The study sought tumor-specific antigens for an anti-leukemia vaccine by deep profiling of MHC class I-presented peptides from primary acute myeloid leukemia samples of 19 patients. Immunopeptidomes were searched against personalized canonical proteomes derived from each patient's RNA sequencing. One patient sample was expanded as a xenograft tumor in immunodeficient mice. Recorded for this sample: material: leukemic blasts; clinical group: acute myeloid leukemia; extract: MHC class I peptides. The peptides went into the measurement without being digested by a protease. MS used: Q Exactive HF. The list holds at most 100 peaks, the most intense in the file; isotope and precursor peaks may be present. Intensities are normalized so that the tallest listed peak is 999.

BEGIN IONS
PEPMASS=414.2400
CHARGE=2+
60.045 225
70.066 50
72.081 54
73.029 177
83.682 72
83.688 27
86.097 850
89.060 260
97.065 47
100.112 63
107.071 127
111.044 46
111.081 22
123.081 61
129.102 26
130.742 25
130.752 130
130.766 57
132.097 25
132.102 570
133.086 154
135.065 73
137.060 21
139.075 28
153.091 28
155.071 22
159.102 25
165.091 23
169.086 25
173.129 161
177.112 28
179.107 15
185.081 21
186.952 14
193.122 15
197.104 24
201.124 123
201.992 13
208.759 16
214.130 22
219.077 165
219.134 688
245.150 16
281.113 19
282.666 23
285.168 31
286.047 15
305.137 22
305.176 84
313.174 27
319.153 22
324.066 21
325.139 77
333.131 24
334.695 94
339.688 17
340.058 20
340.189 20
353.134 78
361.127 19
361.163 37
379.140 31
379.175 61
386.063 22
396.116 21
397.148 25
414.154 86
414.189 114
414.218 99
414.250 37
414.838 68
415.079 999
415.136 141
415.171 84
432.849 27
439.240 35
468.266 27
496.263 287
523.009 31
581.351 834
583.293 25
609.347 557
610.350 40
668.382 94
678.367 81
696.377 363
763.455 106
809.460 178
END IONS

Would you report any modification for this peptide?
None to report.

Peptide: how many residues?
9 residues in total.

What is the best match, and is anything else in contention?
#1 GRAPGGLSL (0.99)

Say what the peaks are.
132.10 = y1, 219.13 = y2, 214.13 = b2, 285.17 = b3, 439.24 = b5, 496.26 = b6, 609.35 = b7, 305.18 = b7 2+, 696.38 = b8, 201.12 = y2-H2O, 197.10 = b2-NH3, 678.37 = b8-H2O, 339.69 = b8-H2O 2+, 468.27 = a6, 581.35 = a7, 668.38 = a8, 60.05 = Imm-S, 70.07 = Imm-P, 86.10 = Imm-L/I, 610.35 = b7 M+1

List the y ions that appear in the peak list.
y1 and y2.